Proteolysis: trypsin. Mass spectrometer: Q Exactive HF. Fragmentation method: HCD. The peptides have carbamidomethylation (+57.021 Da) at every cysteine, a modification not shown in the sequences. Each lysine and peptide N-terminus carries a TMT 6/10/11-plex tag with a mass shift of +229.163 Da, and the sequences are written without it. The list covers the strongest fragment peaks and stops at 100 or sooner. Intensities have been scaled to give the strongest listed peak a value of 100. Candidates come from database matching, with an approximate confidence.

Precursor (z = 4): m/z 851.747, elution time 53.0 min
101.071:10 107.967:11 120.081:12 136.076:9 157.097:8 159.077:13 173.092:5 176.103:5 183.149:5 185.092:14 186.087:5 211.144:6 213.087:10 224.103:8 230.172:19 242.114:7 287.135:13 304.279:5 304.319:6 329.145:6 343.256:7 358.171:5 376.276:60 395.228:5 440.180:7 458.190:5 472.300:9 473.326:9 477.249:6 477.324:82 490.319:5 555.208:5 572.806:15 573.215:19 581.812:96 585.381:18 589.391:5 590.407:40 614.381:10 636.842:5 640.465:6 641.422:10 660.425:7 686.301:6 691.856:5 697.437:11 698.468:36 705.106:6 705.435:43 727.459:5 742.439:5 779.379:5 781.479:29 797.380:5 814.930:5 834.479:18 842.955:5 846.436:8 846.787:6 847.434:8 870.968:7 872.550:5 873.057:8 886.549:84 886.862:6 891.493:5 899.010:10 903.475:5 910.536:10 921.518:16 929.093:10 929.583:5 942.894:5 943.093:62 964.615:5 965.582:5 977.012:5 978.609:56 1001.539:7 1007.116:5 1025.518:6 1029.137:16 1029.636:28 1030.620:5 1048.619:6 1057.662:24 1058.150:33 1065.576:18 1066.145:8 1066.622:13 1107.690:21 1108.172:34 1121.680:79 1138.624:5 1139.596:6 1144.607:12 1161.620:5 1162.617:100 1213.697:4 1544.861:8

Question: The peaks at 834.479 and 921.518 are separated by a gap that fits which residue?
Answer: It works out to 87.039, which fits serine (S) (residue mass 87.032).

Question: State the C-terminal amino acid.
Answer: Lysine (K)

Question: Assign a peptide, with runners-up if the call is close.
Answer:
1) LELLPDTLLRPAPLLATGQPSGSEDLTK | very high

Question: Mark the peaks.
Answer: 376.28 -> y1 | 477.32 -> y2 | 590.41 -> y3 | 705.44 -> y4 | 834.48 -> y5 | 921.52 -> y6 | 1065.58 -> y8 | 1162.62 -> y9 | 581.81 -> y9++ | 343.26 -> b1 | 472.30 -> b2 | 585.38 -> b3 | 698.47 -> b4 | 910.54 -> b6 | 697.44 -> b10++ | 781.48 -> b12++ | 886.55 -> b14++ | 943.09 -> b15++ | 978.61 -> b16++ | 1029.14 -> b17++ | 1121.68 -> b19++ | 1144.61 -> y9-H2O | 572.81 -> y9-H2O++ | 636.84 -> y10-H2O++ | 157.10 -> internal PS-CO | 159.08 -> internal TG | 173.09 -> internal AT | 183.15 -> internal LP-CO | 185.09 -> internal PS | 186.09 -> internal GQ | 211.14 -> internal LP | 213.09 -> internal PD | 224.10 -> internal PSG-H2O | 242.11 -> internal PSG | 287.14 -> internal TGQ | 329.15 -> internal PSGS | 358.17 -> internal ATGQ | 458.19 -> internal PSGSE | 573.22 -> internal PSGSED | 101.07 -> imm(Q) | 230.17 -> whole tag | 1029.64 -> b17++ isotope